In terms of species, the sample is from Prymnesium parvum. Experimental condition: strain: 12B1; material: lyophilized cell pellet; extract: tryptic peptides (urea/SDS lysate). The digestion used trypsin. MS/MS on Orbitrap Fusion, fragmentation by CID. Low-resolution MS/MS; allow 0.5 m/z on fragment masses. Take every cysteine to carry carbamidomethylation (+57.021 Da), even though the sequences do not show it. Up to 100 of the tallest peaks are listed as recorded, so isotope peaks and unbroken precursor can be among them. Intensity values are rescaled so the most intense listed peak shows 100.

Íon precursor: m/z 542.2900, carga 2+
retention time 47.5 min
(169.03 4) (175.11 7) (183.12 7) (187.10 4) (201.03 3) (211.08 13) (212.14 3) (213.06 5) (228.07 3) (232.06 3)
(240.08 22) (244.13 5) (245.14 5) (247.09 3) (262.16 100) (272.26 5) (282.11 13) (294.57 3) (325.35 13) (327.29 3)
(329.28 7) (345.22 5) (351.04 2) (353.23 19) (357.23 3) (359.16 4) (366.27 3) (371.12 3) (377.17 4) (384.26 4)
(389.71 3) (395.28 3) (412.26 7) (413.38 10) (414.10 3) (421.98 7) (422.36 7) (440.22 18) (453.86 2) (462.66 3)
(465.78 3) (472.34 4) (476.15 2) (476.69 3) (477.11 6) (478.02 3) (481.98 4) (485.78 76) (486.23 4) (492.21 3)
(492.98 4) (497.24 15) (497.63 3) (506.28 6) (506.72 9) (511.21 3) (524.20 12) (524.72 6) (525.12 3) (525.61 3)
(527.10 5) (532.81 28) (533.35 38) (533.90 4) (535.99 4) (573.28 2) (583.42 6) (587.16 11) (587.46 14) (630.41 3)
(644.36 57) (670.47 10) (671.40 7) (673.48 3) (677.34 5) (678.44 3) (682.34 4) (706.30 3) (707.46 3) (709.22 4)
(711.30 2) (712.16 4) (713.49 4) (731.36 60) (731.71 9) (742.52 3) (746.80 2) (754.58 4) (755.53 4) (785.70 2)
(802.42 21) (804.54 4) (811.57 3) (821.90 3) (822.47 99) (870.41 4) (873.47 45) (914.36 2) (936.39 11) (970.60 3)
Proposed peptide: LPAASGPLDSR
Posterior probability: 0.99
Modifications: none
Formula: C46H78N14O16
Theoretical neutral mass: 1082.5720 Da
Matched intensity: 63%
Bonds covered: 9 of 10
Organism: Prymnesium parvum
Stretches of unproven order: P7-L8
Peak assignments:
175.11 y1
183.12 a2
211.08 b2
244.13 y2-H2O
245.14 y2-NH3
262.16 y2
282.11 b3
325.35 a4
353.23 b4
359.16 y3-H2O
377.17 y3
440.22 b5
485.78 y10(2+)
497.24 b6
533.35 precursor-H2O(2+)
587.46 y5
644.36 y6
731.36 y7
802.42 y8
822.47 b9
873.47 y9
970.60 y10